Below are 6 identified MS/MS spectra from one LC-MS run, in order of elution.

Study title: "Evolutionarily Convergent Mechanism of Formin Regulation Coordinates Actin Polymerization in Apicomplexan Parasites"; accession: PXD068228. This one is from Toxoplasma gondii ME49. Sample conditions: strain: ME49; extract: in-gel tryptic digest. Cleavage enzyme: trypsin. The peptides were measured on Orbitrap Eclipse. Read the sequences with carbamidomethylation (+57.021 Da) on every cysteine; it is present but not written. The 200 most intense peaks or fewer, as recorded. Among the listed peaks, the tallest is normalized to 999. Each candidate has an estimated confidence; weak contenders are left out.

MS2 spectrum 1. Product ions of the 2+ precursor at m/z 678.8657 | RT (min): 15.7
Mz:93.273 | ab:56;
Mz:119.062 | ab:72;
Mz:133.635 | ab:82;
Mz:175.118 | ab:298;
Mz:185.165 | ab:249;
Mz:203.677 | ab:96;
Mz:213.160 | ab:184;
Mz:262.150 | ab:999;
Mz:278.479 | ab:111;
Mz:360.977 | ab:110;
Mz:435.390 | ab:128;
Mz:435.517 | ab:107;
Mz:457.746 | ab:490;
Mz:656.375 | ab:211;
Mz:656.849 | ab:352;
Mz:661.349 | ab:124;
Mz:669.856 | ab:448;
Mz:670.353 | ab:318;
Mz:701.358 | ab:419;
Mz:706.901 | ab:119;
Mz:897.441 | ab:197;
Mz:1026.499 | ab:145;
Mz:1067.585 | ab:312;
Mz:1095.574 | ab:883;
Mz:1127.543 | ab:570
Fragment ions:
- y1 +R, 175.118
- y2 +S, 262.150
- y6, 701.358
- y8^2 +GR, 457.746
- b2 +VL, 213.160
- b6, 656.375
- b10, 1095.574
- y8-NH3, 897.441
- y9-NH3, 1026.499
- y10-NH3, 1127.543
- a2, 185.165
- a10, 1067.585
- prec-H2O^2, 669.856
- prec-H2O^2 13C, 670.353
Candidate: VLTEGRPVNESR, 90%
Protein match: Transmembrane protein (TGME49_289380, S8F388)

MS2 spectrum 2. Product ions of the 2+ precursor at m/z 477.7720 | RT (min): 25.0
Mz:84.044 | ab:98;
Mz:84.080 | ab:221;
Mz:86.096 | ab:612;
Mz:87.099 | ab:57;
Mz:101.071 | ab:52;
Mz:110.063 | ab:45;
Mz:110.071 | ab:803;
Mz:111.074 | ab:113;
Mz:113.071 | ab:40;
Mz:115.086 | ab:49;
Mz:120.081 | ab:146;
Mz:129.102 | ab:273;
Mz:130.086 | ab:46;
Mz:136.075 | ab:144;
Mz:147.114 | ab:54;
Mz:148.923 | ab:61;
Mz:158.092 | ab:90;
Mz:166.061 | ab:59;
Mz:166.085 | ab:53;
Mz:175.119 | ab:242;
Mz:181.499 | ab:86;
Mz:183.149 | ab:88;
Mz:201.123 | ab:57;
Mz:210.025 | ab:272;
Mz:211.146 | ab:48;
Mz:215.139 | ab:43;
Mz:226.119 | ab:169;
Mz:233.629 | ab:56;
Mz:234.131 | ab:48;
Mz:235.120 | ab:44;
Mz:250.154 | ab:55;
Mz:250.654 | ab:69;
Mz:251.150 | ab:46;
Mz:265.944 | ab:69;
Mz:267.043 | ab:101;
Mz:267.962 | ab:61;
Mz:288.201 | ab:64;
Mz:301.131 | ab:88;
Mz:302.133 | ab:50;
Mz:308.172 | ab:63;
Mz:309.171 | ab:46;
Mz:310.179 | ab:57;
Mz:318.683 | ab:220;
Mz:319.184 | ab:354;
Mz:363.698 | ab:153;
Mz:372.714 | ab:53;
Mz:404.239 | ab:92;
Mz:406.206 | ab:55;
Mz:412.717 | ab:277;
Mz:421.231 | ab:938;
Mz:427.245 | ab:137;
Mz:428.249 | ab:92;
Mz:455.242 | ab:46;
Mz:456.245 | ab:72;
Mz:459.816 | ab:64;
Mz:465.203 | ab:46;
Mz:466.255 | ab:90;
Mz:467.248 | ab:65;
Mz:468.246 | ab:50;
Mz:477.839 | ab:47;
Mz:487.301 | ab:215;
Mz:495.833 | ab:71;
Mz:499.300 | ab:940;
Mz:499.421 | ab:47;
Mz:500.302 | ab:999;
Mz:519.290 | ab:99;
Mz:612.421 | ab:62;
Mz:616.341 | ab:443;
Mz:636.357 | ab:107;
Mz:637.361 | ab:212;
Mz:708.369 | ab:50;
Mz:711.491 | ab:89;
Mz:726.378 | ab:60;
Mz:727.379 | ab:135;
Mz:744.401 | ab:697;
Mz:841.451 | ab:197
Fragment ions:
- y1 +R, 175.119
- y2 +I, 288.201
- y4 +AQ, 487.301
- y5 +E, 616.341
- y6 +Q, 744.401
- y7 +P, 841.451
- y7^2, 421.231
- b2 +LP, 211.146
- y1-NH3, 158.092
- y6-NH3, 727.379
- y6-H2O^2, 363.698
- y7-NH3^2, 412.717
- a2, 183.149
- imm(E-H2O), 84.044
- imm(L/I), 86.096
- imm(Q), 101.071
- imm(L/I) 13C, 87.099
Candidate: LPQEAQIR, 99%
Protein match: Uncharacterized protein (TGME49_227000, S8F125)

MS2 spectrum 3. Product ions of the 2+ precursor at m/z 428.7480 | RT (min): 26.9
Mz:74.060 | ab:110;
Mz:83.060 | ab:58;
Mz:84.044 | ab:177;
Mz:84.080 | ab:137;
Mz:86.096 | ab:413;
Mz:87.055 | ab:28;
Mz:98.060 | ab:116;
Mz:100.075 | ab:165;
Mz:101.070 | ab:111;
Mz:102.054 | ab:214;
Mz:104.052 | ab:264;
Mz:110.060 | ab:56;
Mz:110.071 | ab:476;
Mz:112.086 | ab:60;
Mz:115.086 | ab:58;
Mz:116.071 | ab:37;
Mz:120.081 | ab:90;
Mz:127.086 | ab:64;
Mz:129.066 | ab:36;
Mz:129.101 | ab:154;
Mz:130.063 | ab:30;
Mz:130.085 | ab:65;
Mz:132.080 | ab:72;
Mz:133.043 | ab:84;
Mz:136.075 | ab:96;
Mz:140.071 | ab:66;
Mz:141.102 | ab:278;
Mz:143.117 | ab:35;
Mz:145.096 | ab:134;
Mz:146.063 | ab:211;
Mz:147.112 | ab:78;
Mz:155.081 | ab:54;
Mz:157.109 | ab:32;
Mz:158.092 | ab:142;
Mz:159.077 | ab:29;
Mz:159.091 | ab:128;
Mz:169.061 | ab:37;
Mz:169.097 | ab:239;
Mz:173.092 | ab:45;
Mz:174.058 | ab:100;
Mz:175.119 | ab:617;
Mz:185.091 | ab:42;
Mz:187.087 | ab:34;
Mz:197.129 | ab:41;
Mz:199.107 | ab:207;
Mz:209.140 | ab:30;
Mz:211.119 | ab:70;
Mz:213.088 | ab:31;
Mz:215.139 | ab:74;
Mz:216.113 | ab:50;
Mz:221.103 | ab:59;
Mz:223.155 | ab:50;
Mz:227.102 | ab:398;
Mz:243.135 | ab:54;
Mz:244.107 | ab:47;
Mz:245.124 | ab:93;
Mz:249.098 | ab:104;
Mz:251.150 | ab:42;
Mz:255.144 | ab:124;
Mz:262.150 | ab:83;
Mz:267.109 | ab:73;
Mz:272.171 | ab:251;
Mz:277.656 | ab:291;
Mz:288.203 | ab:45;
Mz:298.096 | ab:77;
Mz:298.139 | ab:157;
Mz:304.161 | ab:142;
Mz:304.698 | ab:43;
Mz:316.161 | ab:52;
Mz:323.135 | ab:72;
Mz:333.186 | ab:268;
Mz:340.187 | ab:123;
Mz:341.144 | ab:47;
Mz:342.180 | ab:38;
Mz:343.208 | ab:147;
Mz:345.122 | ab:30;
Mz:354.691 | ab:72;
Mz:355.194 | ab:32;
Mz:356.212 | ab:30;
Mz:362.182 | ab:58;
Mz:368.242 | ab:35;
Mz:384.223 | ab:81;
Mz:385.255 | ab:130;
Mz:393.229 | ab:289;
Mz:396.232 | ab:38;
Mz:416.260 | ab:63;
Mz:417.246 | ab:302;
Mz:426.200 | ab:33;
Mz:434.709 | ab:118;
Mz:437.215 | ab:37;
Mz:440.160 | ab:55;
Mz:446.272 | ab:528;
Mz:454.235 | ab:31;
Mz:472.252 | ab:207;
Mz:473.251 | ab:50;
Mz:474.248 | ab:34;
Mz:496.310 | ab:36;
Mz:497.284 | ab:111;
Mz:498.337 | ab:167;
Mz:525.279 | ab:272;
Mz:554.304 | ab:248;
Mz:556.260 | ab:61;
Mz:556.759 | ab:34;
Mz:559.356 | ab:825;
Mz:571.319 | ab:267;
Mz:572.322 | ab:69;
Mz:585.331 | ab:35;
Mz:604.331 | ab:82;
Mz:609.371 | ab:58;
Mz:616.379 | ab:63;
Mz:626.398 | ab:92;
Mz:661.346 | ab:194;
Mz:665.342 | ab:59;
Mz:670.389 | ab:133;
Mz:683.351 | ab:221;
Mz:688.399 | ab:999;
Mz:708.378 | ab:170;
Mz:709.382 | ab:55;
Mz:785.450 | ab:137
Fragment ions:
- y1 +R, 175.119
- y2 +S, 262.150
- y3 +A, 333.186
- y4 +L, 446.272
- y5 +I, 559.356
- y6 +E, 688.399
- y7 +P, 785.450
- y7^2, 393.229
- b2 +AP, 169.097
- b3 +E, 298.139
- y1-H2O, 157.109
- y1-NH3, 158.092
- y2-NH3, 245.124
- y3-NH3, 316.161
- y6-H2O, 670.389
- y7-H2O^2, 384.223
- a2, 141.102
- int(PEI), 340.187
- imm(E-H2O), 84.044
- imm(L/I), 86.096
- imm(E), 102.054
- imm(R-NH3), 112.086
Candidate: APEILASR, 99%
Protein match: Uncharacterized protein (TGME49_285250, A0A125YR93)

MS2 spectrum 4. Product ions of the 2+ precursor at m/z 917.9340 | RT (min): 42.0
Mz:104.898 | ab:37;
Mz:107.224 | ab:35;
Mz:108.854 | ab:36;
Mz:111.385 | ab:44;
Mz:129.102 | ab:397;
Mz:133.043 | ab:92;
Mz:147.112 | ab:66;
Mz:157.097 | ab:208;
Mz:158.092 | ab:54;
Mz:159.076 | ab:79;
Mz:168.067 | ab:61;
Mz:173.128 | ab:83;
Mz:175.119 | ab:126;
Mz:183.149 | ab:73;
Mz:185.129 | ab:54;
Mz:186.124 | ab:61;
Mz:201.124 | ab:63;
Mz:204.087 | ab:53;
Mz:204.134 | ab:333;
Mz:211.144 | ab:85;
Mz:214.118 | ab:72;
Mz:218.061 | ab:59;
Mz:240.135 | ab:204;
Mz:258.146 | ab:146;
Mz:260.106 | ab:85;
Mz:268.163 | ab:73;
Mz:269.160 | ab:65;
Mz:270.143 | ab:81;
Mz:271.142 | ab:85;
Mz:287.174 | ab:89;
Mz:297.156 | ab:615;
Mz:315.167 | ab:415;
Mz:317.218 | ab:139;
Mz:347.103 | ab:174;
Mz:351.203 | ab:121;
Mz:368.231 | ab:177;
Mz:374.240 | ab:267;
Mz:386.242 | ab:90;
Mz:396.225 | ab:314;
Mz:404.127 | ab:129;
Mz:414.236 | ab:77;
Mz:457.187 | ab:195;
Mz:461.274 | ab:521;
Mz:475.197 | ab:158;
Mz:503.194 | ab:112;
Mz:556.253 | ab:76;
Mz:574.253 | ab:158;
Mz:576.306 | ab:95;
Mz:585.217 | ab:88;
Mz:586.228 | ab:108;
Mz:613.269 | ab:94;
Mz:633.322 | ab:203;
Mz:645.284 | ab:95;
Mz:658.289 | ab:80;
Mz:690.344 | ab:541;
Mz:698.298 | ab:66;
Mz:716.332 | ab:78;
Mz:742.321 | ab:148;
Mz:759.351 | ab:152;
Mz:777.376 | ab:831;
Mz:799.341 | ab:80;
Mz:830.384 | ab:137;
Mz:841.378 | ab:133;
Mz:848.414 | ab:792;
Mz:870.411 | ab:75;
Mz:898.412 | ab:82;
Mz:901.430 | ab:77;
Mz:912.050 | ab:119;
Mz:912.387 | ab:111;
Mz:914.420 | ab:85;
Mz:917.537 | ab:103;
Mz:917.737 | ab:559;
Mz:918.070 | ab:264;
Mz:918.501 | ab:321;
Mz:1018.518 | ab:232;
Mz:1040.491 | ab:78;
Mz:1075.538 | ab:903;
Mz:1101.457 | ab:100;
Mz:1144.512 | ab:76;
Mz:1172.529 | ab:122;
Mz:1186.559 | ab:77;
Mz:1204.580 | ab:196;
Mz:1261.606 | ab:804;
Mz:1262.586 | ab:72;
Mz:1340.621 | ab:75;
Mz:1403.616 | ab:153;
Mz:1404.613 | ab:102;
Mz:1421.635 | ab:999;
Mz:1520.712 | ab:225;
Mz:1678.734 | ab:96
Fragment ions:
- y1 +K, 147.112
- y2 +G, 204.134
- y3 +I, 317.218
- y4 +G, 374.240
- y5 +S, 461.274
- y6 +D, 576.306
- y7 +G, 633.322
- y8 +G, 690.344
- y9 +S, 777.376
- y10 +A, 848.414
- y12 +VA, 1018.518
- y13 +G, 1075.538
- y14 +E, 1204.580
- y15 +G, 1261.606
- y16 +C, 1421.635
- y17 +V, 1520.712
- b2 +GV, 157.097
- b3 +G, 214.118
- b4 +T, 315.167
- b5 +V, 414.236
- y11-H2O, 901.430
- y16-H2O, 1403.616
- b4-H2O, 297.156
- b5-H2O, 396.225
- b6-H2O, 556.253
- b8-H2O, 742.321
- b9-H2O, 799.341
- b10-H2O, 898.412
- b12-H2O, 1040.491
- a2, 129.102
- a3, 186.124
- a4, 287.174
- a5, 386.242
- int(GT), 159.076
- int(TV-CO), 173.128
- int(TV), 201.124
- int(CG), 218.061
- int(VGT-H2O), 240.135
- int(VGT), 258.146
- int(VC), 260.106
- int(CGE), 347.103
- int(CGEG), 404.127
- imm(C(cam)), 133.043
- y16-H2O 13C, 1404.613
Candidate: GVGTVCGEGVAASGGDSGIGK, 99%
Protein match: Tetratricopeptide repeat-containing protein (TGME49_287480, S8GH21)

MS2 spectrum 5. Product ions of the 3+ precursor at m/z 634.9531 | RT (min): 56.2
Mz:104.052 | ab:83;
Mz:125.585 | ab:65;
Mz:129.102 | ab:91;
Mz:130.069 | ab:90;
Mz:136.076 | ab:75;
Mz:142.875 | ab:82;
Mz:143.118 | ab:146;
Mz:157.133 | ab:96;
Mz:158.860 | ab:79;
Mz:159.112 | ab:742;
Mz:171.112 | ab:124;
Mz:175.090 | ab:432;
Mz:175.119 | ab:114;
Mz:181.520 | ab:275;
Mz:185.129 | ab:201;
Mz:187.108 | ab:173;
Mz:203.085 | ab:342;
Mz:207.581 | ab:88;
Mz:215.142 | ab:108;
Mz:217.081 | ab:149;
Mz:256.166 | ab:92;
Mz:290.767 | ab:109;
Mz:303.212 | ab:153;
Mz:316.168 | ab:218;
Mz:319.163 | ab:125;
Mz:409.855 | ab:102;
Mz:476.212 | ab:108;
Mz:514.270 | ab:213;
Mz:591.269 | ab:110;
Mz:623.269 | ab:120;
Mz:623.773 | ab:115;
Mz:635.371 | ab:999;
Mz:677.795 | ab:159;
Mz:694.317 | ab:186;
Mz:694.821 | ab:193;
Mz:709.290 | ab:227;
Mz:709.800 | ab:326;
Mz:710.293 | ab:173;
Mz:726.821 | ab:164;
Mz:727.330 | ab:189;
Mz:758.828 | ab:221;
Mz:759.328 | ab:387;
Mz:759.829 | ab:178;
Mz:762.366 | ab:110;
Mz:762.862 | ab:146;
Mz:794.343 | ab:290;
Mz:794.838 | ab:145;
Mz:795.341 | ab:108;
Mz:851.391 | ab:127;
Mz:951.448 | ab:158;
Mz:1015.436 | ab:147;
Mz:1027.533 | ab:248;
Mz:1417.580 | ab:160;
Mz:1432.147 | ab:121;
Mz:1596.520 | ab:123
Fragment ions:
- y1 +R, 175.119
- y2 +K, 303.212
- y7, 1015.436
- y9^2 +TE, 623.269
- y11 +GD, 1417.580
- y11^2, 709.290
- y12^2 +V, 758.828
- y13^2 +A, 794.343
- y15^3 +AL, 591.269
- b2 +MA, 203.085
- b3 +L, 316.168
- y12-CH4SO^2, 726.821
- a2, 175.090
- int(ALA), 256.166
- imm(M), 104.052
- y9^2 13C, 623.773
- y12^2 13C, 759.328
- y12^2 13C2, 759.829
- y13^2 13C, 794.838
- y13^2 13C2, 795.341
Candidate: MALAVGDTECEFM(+15.99)EKR, 99%
Protein match: FAD Malate-dehydrogenase (MDH-FAD) (TGME49_288500, S8GHC9)

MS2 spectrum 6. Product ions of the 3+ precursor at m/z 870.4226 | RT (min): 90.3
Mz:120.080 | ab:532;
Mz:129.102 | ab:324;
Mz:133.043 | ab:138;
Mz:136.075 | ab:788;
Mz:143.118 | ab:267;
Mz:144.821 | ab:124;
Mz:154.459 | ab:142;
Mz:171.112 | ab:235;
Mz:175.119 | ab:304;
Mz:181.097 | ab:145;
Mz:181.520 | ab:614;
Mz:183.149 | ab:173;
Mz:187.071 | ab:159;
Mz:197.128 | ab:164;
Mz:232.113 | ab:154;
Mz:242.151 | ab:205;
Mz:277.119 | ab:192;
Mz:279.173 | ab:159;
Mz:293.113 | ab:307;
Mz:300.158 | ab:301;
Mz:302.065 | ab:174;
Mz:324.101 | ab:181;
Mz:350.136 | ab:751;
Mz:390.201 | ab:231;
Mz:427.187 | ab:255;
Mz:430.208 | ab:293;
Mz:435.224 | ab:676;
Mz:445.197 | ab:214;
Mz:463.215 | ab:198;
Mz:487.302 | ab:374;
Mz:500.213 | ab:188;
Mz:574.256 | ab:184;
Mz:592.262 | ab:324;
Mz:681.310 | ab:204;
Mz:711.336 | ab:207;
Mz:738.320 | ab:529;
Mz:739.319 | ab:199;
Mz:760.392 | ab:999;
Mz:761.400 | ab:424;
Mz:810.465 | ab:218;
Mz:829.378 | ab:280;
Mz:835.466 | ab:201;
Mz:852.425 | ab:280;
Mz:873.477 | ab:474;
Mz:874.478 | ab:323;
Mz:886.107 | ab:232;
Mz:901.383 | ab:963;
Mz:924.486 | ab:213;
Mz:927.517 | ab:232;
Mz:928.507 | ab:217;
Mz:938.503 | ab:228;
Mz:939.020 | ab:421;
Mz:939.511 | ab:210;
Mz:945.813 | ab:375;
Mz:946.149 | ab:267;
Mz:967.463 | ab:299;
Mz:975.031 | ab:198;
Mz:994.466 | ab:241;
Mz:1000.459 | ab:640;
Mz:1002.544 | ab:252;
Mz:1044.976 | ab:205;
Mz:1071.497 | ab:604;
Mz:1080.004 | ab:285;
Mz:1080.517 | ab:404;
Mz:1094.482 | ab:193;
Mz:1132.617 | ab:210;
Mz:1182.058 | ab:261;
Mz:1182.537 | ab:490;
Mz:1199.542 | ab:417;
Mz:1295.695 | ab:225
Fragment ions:
- y1 +R, 175.119
- y5, 681.310
- y6 +G, 738.320
- y7 +Y, 901.383
- y8 +V, 1000.459
- y9 +A, 1071.497
- y10 +Q, 1199.542
- b4, 445.197
- y10-NH3, 1182.537
- y21-H2O^2, 1182.058
- b4-H2O, 427.187
- int(IDA), 300.158
- imm(Y), 136.075
- y6 13C, 739.319
Candidate: IDDTIDASQQPLLQAVYGNNYDR, 90%
Protein match: KDEL endoplasmic reticulum proteinretention receptor 2 (KDELR2), putative (TGME49_294040, A0A125YHM7)